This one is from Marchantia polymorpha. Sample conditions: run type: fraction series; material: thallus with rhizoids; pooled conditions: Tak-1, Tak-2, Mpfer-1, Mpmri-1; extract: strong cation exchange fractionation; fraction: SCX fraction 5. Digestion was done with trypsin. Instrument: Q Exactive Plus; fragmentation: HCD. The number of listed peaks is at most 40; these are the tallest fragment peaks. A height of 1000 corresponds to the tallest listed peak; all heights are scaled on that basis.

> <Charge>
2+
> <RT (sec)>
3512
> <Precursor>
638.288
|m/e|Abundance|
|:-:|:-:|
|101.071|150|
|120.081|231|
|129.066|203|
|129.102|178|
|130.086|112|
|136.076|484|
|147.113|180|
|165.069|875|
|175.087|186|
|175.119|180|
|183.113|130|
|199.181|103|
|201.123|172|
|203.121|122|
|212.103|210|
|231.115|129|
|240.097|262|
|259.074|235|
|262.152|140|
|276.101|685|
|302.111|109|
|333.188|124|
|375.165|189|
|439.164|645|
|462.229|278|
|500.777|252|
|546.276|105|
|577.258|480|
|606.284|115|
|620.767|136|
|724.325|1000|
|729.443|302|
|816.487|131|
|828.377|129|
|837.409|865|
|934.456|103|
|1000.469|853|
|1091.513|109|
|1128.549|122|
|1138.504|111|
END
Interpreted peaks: 175.12 is y1 | 333.19 is y3 | 462.23 is y4 | 577.26 is y5 | 724.33 is y6 | 837.41 is y7 | 1000.47 is y8 | 276.10 is b2 | 439.16 is b3 | 212.10 is b2-64 | 259.07 is b2-17 | 375.17 is b3-64 | 606.28 is prec-64^2 | 101.07 is Imm-Q | 120.08 is Imm-F | 136.08 is Imm-Y
Proposed peptides:
  M(+15.99)QYLFDETGR - 0.99
Molecular formula: C55H82N14O19S
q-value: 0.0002
Protein's organism: Marchantia polymorpha
Measured neutral mass: 1274.561 Da
Order not shown by the fragments: M1-Q2, T8-G9